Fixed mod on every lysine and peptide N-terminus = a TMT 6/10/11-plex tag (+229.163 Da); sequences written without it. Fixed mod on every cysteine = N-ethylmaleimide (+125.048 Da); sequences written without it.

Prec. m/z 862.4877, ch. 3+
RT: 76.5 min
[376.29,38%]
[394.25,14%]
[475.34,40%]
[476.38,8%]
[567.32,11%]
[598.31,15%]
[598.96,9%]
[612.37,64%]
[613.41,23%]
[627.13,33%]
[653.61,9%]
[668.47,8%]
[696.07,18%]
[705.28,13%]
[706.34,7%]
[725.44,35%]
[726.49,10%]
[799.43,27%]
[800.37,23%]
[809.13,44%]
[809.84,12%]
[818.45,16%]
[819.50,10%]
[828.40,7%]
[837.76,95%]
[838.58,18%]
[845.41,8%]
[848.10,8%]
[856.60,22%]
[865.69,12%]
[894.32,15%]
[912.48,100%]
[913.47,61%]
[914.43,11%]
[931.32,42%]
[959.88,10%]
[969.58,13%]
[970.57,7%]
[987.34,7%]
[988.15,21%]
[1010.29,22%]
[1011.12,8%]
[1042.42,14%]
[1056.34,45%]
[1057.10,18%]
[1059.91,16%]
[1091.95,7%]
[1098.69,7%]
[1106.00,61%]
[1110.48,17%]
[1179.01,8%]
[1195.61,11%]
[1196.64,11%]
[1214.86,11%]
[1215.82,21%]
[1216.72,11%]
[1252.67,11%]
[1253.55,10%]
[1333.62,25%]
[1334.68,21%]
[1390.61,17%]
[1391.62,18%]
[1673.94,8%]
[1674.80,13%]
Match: HTVTMIPGD(-h2o)GIGPELMLHVK
Reliability: 0.85
Modified residues: dehydration on D9; Formula: C111[13C]8H195N27[15N]2O30S2; Calculated monoisotopic mass: 2584.4275 Da; Precursor error: +5.3 ppm; Matched intensity: 77%; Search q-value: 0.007; Protein match: Isocitrate dehydrogenase [NAD] subunit gamma 1, mitochondrial (Idh3g, P70404); Protein positions: 55-74; Protein's organism: Mus musculus
Identified fragments: b6 at 912.48; y14²⁺ at 837.76; y3 at 612.37; b19²⁺ at 1106.00; b6 M+1 at 913.47; b18²⁺ at 1056.34; b14²⁺ at 809.13; b16²⁺ at 931.32; y2 at 475.34; y1 at 376.29; y4 at 725.44; y9²⁺ at 627.13; b5 at 799.43; b11 at 1333.62; y3 M+1 at 613.41; y17²⁺ at 1010.29; b11 M+1 at 1334.68; b12 M+1 at 1391.62; b12²⁺ at 696.07; y19²⁺ at 1110.48; b12 at 1390.61; y18²⁺ at 1059.91; y15²⁺ at 894.32; y8²⁺ at 598.31; y6 at 969.58; b15²⁺ at 865.69; y8 at 1195.61; y9 at 1252.67; b3 at 567.32; y8 M+1 at 1196.64; y4 M+1 at 726.49; y16²⁺ at 959.88; y9 M+1 at 1253.55; y2 M+1 at 476.38; y14 at 1673.94; b4 at 668.47; y7 at 1098.69; b17²⁺ at 987.34; y6 M+1 at 970.57; y14-H2O²⁺ at 828.40

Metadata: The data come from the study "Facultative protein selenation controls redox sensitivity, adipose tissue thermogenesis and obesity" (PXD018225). The sample material stems from Mus musculus. Proteolysis was carried out with trypsin. Peptides were fragmented with CID and the spectra were recorded on LTQ Orbitrap Velos. The fragment scans are low resolution (about ±0.5 m/z).